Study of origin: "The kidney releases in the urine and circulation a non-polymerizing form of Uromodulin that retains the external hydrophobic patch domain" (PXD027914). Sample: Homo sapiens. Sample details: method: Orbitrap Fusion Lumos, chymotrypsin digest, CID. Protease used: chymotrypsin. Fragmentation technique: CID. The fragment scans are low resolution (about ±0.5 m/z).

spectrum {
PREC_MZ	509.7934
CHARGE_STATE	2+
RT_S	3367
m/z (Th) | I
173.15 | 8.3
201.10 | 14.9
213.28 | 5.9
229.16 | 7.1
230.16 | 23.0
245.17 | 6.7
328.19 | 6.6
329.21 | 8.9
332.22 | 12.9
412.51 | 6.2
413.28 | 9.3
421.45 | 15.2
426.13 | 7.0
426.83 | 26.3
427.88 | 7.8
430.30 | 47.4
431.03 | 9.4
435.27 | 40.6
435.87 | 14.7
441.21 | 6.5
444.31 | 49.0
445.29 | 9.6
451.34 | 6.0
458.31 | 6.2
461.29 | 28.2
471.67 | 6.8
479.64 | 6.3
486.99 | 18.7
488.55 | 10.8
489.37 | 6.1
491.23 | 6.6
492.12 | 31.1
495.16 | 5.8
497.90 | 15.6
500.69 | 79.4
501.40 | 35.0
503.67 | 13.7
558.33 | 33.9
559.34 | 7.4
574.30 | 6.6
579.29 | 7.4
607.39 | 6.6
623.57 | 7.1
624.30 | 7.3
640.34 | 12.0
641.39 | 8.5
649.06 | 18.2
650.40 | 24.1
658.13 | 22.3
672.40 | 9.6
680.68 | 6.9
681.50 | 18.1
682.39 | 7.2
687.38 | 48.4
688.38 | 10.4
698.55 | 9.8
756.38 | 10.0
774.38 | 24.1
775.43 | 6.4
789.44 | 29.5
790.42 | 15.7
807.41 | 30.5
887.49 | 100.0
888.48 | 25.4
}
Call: TKTNLESIL
Confidence: very high
Error: +1.6 ppm
Intensity explained: 46%
Protein: Plasma protease C1 inhibitor (SERPING1, P05155)
Species: Homo sapiens
Cleavage: one end was not made by the enzyme
Order taken from the database: T1-K2
Identified fragments:
mz,ion
887.49,b8
500.69,precursor-H2O(2+)
444.31,b8(2+)
687.38,b6
558.33,b5
789.44,y7
461.29,y4
888.48,b8+i
774.38,b7
230.16,b2
790.42,y7+i
332.22,y3
688.38,y6
756.38,b7-H2O
559.34,b5+i
245.17,y2
574.30,y5
775.43,b7+i
213.28,b2-NH3